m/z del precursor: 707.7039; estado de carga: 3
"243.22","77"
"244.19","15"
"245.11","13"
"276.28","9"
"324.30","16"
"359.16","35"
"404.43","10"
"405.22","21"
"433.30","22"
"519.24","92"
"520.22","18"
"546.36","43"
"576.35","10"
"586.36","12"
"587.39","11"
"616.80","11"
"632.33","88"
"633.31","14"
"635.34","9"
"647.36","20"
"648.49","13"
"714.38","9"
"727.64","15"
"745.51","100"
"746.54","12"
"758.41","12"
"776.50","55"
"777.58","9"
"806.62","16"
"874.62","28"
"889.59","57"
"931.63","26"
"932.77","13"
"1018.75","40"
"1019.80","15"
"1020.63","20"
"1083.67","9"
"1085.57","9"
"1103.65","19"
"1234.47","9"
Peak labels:
* 276.28 = y2+
* 405.22 = y3+
* 433.30 = b1+
* 519.24 = y4+
* 520.22 = y4+ 13C
* 546.36 = b2+
* 616.80 = y11++
* 632.33 = y5+
* 633.31 = y5+ 13C
* 647.36 = b3+
* 745.51 = y6+
* 746.54 = y6+ 13C
* 758.41 = b4-H2O+
* 776.50 = b4+
* 777.58 = b4+ 13C
* 874.62 = y7+
* 889.59 = b5+
* 931.63 = y8+
* 932.77 = y8+ 13C
* 1018.75 = b6+
* 1019.80 = b6+ 13C
* 1085.57 = y10-H2O+
* 1103.65 = y10+
Proposed sequence: (+304.21)-QITELEN(+0.98)GGEILNETR, 85%
Mods: an iTRAQ 8-plex tag on the N-terminus and deamidation on N7
Chemical formula: C82[13C]7H149N24[15N]O34
Error: -0.2 ppm
Explained intensity: 71%
Bond coverage: 13 of 15
Precursor neutral mass: 2120.090 Da
Stretches of unproven order: N7-G8, T15-R16

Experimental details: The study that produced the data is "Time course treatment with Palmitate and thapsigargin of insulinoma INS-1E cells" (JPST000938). Organism of origin: Rattus rattus. Sample details: material: INS-1E insulinoma cells; strain: INS-1E. Proteins were subjected to digestion with trypsin. Instrument and fragmentation method: LTQ Orbitrap Velos, CID. The fragment scans are low resolution (about ±0.5 m/z).